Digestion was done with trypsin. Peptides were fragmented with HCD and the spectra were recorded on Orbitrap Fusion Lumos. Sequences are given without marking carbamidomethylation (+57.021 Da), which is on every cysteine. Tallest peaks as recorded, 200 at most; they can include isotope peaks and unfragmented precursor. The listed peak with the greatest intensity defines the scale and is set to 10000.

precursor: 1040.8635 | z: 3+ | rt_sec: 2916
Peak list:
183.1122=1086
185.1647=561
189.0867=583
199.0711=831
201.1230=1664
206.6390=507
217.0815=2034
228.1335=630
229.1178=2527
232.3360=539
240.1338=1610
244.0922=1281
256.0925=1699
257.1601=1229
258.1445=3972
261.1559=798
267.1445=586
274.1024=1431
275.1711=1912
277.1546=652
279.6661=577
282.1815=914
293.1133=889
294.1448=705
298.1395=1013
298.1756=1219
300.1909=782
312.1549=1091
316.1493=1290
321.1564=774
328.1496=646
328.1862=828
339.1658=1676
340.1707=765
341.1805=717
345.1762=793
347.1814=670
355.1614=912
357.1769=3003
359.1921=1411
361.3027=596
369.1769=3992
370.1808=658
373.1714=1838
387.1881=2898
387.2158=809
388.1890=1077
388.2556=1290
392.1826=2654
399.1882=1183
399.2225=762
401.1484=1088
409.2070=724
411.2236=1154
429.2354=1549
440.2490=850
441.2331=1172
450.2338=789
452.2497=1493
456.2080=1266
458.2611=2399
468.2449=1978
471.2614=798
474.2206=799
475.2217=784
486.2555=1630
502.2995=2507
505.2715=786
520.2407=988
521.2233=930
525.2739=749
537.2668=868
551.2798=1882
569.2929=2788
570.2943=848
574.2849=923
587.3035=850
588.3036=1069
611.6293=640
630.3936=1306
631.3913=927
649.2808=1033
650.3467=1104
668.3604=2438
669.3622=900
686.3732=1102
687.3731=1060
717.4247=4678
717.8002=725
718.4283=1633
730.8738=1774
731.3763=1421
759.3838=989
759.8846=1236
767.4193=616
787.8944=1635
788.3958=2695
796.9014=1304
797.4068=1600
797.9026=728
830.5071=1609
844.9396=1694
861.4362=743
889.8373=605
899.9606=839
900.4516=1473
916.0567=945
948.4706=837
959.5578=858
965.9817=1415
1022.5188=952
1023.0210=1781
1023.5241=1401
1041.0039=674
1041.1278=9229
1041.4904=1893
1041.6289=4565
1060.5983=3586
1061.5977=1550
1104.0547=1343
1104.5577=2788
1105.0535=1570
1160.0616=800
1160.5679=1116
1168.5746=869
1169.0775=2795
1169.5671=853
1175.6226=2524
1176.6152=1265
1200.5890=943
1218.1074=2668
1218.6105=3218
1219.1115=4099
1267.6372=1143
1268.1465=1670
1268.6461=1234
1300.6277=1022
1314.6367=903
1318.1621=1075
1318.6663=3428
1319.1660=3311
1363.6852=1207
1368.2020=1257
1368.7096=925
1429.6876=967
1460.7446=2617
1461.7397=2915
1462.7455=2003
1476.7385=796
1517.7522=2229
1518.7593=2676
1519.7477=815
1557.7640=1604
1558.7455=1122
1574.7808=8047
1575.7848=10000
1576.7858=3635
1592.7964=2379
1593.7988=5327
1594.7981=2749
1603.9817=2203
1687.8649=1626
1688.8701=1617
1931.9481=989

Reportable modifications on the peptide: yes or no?
No, there is none to report.

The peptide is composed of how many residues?
29 residues in total.

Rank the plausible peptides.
{"LGSEVTVVEYLDQIGGPGMDTEISKNIQK": "firm"}

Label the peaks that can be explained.
275.1711 = y2; 388.2556 = y3; 502.2995 = y4; 630.3936 = y5; 717.4247 = y6; 830.5071 = y7; 959.5578 = y8; 1060.5983 = y9; 1175.6226 = y10; 1363.6852 = y12; 1460.7446 = y13; 730.8738 = y13^2; 1517.7522 = y14; 759.3838 = y14^2; 1574.7808 = y15; 787.8944 = y15^2; 1687.8649 = y16; 965.9817 = y18^2; 1022.5188 = y19^2; 1104.0547 = y20^2; 1168.5746 = y21^2; 1218.1074 = y22^2; 1267.6372 = y23^2; 1318.1621 = y24^2; 258.1445 = b3; 387.1881 = b4; 486.2555 = b5; 587.3035 = b6; 686.3732 = b7; 257.1601 = y2-H2O; 1557.7640 = y15-NH3; 899.9606 = y17-NH3^2; 1160.0616 = y21-NH3^2; 240.1338 = b3-H2O; 369.1769 = b4-H2O; 468.2449 = b5-H2O; 569.2929 = b6-H2O; 668.3604 = b7-H2O; 359.1921 = a4; 458.2611 = a5; 183.1122 = int VT-H2O; 189.0867 = int SE-CO; 199.0711 = int SE-H2O; 201.1230 = int VT; 217.0815 = int SE; 228.1335 = int NI; 229.1178 = int EV; 244.0922 = int DQ; 256.0925 = int GSE-H2O; 274.1024 = int GSE; 277.1546 = int YL; 282.1815 = int VTV-H2O; 293.1133 = int EY; 298.1395 = int SEV-H2O; 300.1909 = int VTV; 316.1493 = int SEV; 328.1862 = int VVE; 357.1769 = int LDQ; 373.1714 = int GSEV; 392.1826 = int VEY; 401.1484 = int PGMD; 429.2354 = int EVTV; 520.2407 = int YLDQ; 521.2233 = int EYLD; 370.1808 = b4-H2O+i; 388.1890 = b4+i; 570.2943 = b6-H2O+i; 631.3913 = y5+i; 669.3622 = b7-H2O+i; 718.4283 = y6+i; 731.3763 = y13^2+i; 759.8846 = y14^2+i; 788.3958 = y15^2+i; 1023.0210 = y19^2+i; 1023.5241 = y19^2+2i; 1061.5977 = y9+i; 1104.5577 = y20^2+i; 1105.0535 = y20^2+2i; 1160.5679 = y21-NH3^2+i; 1218.6105 = y22^2+i; 1219.1115 = y22^2+2i; 1268.1465 = y23^2+i; 1268.6461 = y23^2+2i; 1461.7397 = y13+i; 1462.7455 = y13+2i; 1518.7593 = y14+i; 1575.7848 = y15+i; 1576.7858 = y15+2i; 1688.8701 = y16+i

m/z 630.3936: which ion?
The peak at m/z 630.3936 comes from y5, that is, the last 5 residues (KNIQK), charge 1+.

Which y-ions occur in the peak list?
y2, y3, y4, y5, y6, y7, y8, y9, y10, y12, y13, y14, y15, y16, y18, y19, y20, y21, y22, y23 and y24.